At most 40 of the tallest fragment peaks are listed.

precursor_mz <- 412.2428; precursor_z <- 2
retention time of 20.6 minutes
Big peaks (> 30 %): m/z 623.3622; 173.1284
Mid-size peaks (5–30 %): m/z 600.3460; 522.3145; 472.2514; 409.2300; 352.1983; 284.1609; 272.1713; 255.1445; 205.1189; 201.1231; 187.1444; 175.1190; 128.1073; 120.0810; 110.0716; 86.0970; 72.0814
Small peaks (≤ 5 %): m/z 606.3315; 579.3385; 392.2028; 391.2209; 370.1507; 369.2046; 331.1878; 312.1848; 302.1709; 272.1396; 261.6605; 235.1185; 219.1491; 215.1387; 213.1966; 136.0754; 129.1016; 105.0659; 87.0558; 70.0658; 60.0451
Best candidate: SITIHPR
Estimated confidence: 99%
Mods: none
Chemical formula: C36H62N12O10
Matched intensity: 79%
Source protein: Peptidase S1 domain-containing protein (DPMN_016814, A0A9D4NFA6)
Location: 120-126
Observed mass: 822.471 Da
Assignments: 175.12 [y1] | 272.17 [y2] | 409.23 [y3] | 522.31 [y4] | 261.66 [y4 2+] | 623.36 [y5] | 312.18 [y5 2+] | 201.12 [b2] | 302.17 [b3] | 255.14 [y2-NH3] | 391.22 [y3-H2O] | 392.20 [y3-NH3] | 606.33 [y5-NH3] | 284.16 [b3-H2O] | 60.05 [a1] | 173.13 [a2] | 187.14 [int. IT-CO] | 215.14 [int. IT] | 235.12 [int. HP] | 352.20 [int. TIH] | 70.07 [P immonium] | 86.10 [L/I immonium] | 110.07 [H immonium]

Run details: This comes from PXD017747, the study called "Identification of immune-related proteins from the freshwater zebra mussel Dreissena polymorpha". The sample was prepared from Dreissena polymorpha. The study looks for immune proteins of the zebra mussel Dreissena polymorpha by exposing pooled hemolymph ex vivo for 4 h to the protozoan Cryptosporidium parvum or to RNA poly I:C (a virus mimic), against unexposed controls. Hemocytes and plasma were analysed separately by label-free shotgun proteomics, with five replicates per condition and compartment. Protein digestion was performed with trypsin. The mass spectrometer used for acquisition was Q Exactive HF.